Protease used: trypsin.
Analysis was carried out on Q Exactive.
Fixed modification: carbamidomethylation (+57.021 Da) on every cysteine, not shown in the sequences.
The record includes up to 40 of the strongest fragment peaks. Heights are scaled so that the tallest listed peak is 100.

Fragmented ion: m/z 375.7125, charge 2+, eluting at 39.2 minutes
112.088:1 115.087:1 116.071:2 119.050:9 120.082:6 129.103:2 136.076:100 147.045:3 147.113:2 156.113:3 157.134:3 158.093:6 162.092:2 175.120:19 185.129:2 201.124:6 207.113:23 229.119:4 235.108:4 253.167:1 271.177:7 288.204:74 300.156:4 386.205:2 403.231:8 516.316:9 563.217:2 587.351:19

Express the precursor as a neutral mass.
749.410 Da, obtained as 2 × (m/z − 1.00728).

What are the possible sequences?
YAGKSPK [85%]

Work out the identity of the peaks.
129.103 [y1-H2O] | 136.076 [immonium Y] | 147.113 [y1] | 207.113 [a2] | 235.108 [b2] | 516.316 [y5] | 587.351 [y6]

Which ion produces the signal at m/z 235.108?
Peak at m/z 235.108, assigned b2: the first 2 residues (YA), charge 1+.

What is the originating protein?
Peptidase, M24 (TPE_1651, S6A0D7, Treponema pedis), residues 167 to 173.

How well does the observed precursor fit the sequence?
By calculation the m/z is 375.7109, which means an error of +4.3 ppm.

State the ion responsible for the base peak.
The peak at m/z 136.076 is the ion immonium Y, which here means the immonium ion of tyrosine.